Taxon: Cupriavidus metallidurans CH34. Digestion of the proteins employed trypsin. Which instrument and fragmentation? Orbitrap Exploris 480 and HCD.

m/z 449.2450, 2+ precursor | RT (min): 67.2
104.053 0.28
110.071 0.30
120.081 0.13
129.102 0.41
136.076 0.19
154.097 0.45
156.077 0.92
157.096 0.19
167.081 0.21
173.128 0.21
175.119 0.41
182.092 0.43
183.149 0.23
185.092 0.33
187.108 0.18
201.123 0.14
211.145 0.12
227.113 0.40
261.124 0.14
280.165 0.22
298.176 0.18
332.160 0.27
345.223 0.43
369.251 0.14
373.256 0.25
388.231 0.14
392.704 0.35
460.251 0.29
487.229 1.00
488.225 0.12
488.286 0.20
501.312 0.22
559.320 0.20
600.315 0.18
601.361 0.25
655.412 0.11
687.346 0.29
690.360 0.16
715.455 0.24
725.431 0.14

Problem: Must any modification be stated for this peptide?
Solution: Modifications to report: none.

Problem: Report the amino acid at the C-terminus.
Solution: Histidine, written H.

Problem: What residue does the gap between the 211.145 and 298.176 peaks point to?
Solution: The distance between the peaks is 87.031, which fits the residue mass of serine (S), 87.032.

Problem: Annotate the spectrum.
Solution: y4+ 487.229; y1+ 156.077; y2+ 227.113; y7++ 392.704; immonium H 110.071; y6+ 687.346; int. PYA 332.160; a2+ 183.149; b3-H2O+ 280.165; immonium Y 136.076; b3+ 298.176; y5+ 600.315; b2+ 211.145

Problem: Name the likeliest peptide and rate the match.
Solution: LPSLPYAH
Confidence in the match: confident, 99%

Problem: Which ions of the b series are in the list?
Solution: b2 and b3.

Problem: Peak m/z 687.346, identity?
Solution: The peak at m/z 687.346 is the ion y6+, which here means the last 6 residues (SLPYAH), charge 1+.